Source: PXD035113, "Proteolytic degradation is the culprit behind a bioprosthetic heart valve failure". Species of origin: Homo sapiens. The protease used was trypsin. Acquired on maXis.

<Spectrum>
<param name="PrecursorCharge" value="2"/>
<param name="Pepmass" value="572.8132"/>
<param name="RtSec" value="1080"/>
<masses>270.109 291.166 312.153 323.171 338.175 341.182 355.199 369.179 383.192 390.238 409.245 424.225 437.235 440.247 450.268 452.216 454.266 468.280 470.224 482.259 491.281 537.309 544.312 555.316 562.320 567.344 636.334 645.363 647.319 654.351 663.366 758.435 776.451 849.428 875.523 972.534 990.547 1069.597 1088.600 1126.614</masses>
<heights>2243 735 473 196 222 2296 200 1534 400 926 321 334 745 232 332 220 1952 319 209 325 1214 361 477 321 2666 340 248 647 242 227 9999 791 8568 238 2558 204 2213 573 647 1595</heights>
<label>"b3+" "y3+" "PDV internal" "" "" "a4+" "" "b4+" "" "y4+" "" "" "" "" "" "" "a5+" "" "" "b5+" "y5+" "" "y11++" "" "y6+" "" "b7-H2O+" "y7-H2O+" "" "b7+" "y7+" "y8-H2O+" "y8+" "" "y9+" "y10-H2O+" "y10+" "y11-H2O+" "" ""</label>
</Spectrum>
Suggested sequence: GPDVLTATVSGK [high]
Mods: none
Monoisotopic mass: 1143.6136 Da
Mass error: -1.5 ppm
Share of listed intensity explained: 85%
Backbone bonds with an ion: 9 of 11
Species: Homo sapiens
Neutral mass: 1143.612 Da
Residues the ladder does not order: S10-K12